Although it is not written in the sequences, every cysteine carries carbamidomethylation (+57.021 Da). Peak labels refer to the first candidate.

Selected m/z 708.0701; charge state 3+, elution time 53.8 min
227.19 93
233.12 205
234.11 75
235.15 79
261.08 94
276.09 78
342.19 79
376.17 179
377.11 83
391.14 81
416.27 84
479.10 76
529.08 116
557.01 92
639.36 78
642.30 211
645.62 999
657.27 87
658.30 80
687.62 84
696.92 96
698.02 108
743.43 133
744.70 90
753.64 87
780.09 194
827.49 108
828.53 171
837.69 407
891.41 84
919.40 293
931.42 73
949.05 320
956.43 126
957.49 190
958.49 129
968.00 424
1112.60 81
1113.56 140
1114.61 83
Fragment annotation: 227.19 -> b2; 342.19 -> b3; 479.10 -> y9++; 696.92 -> y13++; 743.43 -> y7; 753.64 -> y14++; 891.41 -> y16++; 957.49 -> y9; 958.49 -> y9 isotope
Call: IIDFQIAQVHTLPLGSELK
Probability: 90%
Calculated monoisotopic mass: 2121.1834 Da
Bonds covered: 6 of 18
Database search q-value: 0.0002
Protein's organism: Bacillus subtilis
Order not fixed by the main ion series: F4-Q5, A7-H10, T11-L12, P13-K19

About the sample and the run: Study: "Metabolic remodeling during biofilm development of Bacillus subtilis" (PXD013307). Sample species: Bacillus subtilis subsp. subtilis NCIB 3610 = ATCC 6051 = DSM 10. Recorded for this sample: strain: NCIB 3610; material: pellicle biofilm cells; time: 28 h. Proteins were digested with trypsin. Fragmentation was done with HCD. Fragment m/z values are accurate only to about 0.5.